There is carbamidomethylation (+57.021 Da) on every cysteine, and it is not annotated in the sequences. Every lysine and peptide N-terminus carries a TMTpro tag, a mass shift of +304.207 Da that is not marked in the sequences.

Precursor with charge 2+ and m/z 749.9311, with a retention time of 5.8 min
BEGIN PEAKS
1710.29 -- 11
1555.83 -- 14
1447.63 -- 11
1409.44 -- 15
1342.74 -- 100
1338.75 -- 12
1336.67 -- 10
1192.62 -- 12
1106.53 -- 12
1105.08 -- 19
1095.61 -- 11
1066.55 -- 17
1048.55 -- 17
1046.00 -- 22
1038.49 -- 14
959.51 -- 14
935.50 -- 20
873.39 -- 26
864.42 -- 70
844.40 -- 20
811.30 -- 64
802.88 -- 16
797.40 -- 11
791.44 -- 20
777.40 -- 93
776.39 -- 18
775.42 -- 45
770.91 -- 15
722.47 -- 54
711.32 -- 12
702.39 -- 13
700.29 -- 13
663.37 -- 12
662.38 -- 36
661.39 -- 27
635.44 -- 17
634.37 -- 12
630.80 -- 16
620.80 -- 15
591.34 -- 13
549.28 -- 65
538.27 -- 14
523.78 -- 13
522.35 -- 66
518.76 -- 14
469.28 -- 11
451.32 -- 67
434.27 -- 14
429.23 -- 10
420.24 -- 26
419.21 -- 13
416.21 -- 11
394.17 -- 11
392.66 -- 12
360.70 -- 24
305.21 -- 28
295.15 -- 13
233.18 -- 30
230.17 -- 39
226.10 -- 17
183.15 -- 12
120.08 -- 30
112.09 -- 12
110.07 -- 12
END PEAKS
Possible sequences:
* DELDSIAK 99%
PTMs: only the fixed ones
Precursor mass error: -3.9 ppm
Measured neutral mass: 1497.848 Da
Termini: one end was not made by the enzyme
Fragment matches: 305.21 is whole tag | 420.24 is b1+ | 429.23 is internal-LDSI | 451.32 is y1+ | 522.35 is y2+ | 549.28 is b2+ | 634.37 is a3+ | 635.44 is y3+ | 662.38 is b3+ | 722.47 is y4+ | 777.40 is b4+ | 864.42 is b5+ | 959.51 is b6-H2O+ | 1048.55 is b7+

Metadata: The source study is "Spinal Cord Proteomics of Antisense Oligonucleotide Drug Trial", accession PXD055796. The sample originates from Homo sapiens. The digestion used trypsin. MS instrument: Orbitrap Astral | fragmentation: HCD.